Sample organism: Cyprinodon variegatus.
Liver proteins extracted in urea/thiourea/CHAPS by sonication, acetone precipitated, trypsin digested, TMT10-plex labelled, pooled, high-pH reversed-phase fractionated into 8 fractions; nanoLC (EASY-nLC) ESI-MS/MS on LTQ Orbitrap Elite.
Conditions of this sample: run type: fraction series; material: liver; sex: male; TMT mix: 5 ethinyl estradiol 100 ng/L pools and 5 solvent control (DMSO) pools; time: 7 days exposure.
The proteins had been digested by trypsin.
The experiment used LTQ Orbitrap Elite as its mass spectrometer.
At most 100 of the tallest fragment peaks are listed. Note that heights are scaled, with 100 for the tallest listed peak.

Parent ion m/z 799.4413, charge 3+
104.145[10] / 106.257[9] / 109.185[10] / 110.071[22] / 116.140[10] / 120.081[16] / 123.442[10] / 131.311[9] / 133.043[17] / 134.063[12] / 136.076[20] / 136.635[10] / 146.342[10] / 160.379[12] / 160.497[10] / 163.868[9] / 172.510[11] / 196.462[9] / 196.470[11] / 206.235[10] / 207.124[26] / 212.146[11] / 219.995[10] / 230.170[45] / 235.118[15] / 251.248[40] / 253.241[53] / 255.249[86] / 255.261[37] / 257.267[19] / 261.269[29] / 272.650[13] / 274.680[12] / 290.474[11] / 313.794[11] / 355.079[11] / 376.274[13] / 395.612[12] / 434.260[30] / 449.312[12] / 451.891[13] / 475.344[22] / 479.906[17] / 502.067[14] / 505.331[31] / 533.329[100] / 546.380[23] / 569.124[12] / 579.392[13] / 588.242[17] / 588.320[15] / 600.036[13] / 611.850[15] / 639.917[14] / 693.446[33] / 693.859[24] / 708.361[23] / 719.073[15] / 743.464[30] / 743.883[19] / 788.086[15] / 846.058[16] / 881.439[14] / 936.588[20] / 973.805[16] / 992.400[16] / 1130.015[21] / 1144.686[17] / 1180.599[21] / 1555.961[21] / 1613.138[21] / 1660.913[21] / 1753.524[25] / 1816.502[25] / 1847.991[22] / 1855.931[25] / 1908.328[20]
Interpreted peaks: 376.274 y1 | 475.344 y2 | 546.380 y3 | 693.446 y4 | 434.260 b2 | 533.329 b3 | 743.464 b5 | 1180.599 b9 | 505.331 a3 | 110.071 imm(H) | 120.081 imm(F) | 133.043 imm(C(cam)) | 136.076 imm(Y) | 230.170 whole tag
Matches: {"(tmt)-FGVPLC(cam)YGGPHAAFFAVK(tmt)": 0.90}
Mods: a TMT 6/10/11-plex tag on the N-terminus, carbamidomethylation on C6 and a TMT 6/10/11-plex tag on K18 | Chemical formula: C110[13C]8H172N24[15N]2O25S | Monoisotopic mass: 2395.2917 Da | Precursor error: +4.3 ppm | Bonds covered: 8 of 17 | Neutral mass: 2395.302 Da | Residues whose order the peaks leave open: F1-G2, P4-L5, C6-G9, P10-F14